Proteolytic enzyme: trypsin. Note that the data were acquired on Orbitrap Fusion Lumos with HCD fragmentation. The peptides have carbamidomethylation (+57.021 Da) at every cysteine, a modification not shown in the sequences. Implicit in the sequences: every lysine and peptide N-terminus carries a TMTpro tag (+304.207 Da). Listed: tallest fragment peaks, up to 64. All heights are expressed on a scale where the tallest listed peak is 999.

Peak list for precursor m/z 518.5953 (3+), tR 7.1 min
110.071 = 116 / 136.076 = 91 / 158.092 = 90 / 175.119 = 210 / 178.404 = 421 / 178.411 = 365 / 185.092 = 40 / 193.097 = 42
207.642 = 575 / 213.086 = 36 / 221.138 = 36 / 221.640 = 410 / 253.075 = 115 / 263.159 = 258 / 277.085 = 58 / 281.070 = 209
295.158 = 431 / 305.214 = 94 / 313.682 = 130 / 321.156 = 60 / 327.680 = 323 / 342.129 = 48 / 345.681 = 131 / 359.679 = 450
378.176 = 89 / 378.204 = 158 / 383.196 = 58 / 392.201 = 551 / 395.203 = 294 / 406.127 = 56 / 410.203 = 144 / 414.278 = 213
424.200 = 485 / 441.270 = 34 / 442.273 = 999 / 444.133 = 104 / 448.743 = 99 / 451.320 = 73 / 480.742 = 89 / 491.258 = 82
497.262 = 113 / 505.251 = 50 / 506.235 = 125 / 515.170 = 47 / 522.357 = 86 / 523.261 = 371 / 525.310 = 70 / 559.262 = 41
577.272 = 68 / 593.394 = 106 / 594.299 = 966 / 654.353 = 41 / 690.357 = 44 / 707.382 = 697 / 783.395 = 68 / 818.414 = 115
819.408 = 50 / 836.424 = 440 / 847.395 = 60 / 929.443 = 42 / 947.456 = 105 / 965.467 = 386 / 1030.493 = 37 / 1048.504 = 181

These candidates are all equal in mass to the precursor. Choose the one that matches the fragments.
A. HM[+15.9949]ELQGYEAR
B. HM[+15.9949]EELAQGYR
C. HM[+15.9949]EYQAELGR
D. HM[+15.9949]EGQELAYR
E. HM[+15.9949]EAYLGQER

Candidate B, HM[+15.9949]EELAQGYR. The counts of b and y ions that match are 7 for A, 14 for B, 7 for C, 7 for D and 9 for E.

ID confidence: 99%
Peak assignments: 175.12 (y1), 395.20 (y3), 523.26 (y4), 594.30 (y5), 707.38 (y6), 836.42 (y7), 965.47 (y8), 442.27 (b1), 221.64 (b1++), 295.16 (b2++), 359.68 (b3++), 847.40 (b4), 424.20 (b4++), 480.74 (b5++), 158.09 (y1-NH3), 321.16 (y2-NH3), 378.18 (y3-NH3), 505.25 (y4-H2O), 506.24 (y4-NH3), 577.27 (y5-NH3), 345.68 (y6-NH3++), 818.41 (y7-H2O), 410.20 (y7-NH3++), 947.46 (y8-H2O), 1048.50 (y9-CH4SO), 525.31 (b2-CH4SO), 654.35 (b3-CH4SO), 783.40 (b4-CH4SO), 414.28 (a1), 690.36 (a3), 497.26 (p-CH4SO+++), 277.09 (int. M[+15.9949]E), 406.13 (int. M[+15.9949]EE), 110.07 (imm H), 136.08 (imm Y), 305.21 (intact tag)